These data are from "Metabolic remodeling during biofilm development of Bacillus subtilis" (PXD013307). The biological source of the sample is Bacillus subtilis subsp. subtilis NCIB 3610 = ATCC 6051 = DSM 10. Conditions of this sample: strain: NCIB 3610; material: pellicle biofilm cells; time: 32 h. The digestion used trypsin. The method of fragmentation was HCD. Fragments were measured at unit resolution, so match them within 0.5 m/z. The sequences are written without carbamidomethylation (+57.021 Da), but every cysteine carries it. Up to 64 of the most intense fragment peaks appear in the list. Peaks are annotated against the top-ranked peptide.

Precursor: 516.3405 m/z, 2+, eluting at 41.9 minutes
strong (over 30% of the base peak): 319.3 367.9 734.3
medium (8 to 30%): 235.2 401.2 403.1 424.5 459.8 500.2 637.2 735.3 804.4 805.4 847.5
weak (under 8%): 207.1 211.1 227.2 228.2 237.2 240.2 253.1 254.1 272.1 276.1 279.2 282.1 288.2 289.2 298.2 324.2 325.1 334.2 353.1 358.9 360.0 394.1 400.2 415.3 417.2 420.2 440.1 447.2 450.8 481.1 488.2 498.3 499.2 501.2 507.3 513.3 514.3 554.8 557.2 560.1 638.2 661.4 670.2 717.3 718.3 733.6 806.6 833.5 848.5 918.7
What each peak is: 288.2 (y2 +LR); 401.2 (y3 +L); 500.2 (y4 +V); 637.2 (y5 +H); 319.3 (y5^2); 734.3 (y6 +P); 367.9 (y6^2); 847.5 (y7 +L); 424.5 (y7^2); 298.2 (b3 +ALL); 717.3 (y6-NH3); 514.3 (b5-H2O); 501.2 (y4 isotope); 638.2 (y5 isotope); 735.3 (y6 isotope); 848.5 (y7 isotope)
Best candidate: ALLPHVLLR 99%
Elemental formula: C49H86N14O10
Precursor error: +1.3 ppm
Explained intensity: 60%
Cleavages seen: 6 of 8
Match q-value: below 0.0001
Taxon: Bacillus subtilis
Order not shown by the fragments: A1-L2, L8-R9